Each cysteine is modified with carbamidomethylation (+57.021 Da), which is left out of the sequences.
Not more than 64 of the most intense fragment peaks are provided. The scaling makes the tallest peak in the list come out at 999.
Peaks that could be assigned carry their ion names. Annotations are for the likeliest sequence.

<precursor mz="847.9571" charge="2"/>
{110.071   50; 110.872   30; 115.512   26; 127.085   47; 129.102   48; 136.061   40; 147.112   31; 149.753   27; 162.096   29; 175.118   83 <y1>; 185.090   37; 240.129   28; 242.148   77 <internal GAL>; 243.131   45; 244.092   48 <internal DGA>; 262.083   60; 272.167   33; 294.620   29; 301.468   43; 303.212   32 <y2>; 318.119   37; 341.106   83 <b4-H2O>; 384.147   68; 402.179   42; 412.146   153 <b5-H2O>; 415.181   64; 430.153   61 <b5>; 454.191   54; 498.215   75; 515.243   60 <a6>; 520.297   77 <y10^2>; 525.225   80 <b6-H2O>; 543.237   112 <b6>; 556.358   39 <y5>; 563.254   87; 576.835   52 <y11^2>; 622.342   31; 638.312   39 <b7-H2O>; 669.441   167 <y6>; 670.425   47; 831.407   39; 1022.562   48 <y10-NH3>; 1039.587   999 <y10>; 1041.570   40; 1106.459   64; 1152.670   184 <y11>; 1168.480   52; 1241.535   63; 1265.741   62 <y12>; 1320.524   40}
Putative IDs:
1. EGDGALLPTGDLGPVKR (prob. 0.90)
Modified residues: none
Molecular formula: C73H123N21O25
Calculated mass: 1693.8999 Da
Bonds covered: 7 of 16
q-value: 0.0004
Order not fixed by the main ion series: E1-A5, P8-D11, G13-V15

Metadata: Taxon: Sus scrofa domesticus. The digestion used trypsin. These are HCD spectra acquired on Q Exactive HF.